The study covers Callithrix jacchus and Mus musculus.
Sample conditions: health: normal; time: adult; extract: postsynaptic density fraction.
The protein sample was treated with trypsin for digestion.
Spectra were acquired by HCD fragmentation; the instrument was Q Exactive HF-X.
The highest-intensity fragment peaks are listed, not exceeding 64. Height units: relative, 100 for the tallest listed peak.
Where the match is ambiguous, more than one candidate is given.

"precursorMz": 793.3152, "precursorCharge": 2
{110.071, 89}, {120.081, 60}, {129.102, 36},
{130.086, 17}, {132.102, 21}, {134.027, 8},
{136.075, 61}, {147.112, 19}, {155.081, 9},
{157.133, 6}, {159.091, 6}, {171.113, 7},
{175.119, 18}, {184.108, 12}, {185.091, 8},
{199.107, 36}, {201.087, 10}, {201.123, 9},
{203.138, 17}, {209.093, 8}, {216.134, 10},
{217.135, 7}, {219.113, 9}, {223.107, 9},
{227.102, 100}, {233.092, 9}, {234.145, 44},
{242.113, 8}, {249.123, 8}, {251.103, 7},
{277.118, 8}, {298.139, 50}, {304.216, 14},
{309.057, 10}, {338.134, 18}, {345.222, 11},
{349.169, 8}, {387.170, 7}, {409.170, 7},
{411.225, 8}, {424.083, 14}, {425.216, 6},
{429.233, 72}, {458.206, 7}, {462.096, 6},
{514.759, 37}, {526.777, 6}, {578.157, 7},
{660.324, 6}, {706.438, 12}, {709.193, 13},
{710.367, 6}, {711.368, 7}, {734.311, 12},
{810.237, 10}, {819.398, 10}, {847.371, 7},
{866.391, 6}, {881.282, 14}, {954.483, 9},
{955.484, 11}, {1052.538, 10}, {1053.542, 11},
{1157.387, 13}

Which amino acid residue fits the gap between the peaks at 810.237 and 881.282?
Taking the difference yields 71.045, in agreement with alanine (A), residue mass 71.037.

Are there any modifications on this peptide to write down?
Yes, this peptide has oxidation on M1 and carboxymethylation on C2.

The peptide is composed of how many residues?
Residue count: 14.

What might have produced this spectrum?
M[+15.9949]C[+58.0055]DPGMTAFEPEAL
How sure: 0.99

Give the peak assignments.
132.102 y1; 203.138 y2; 429.233 y4; 309.057 b2; 424.083 b3; 578.157 b5; 709.193 b6; 810.237 b7; 881.282 b8; 1157.387 b10; 411.225 y4-H2O; 298.139 PEA internal; 387.170 PGMT internal; 458.206 PGMTA internal; 120.081 immonium F

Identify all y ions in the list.
y1, y2 and y4.

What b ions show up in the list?
b2, b3, b5, b6, b7, b8 and b10.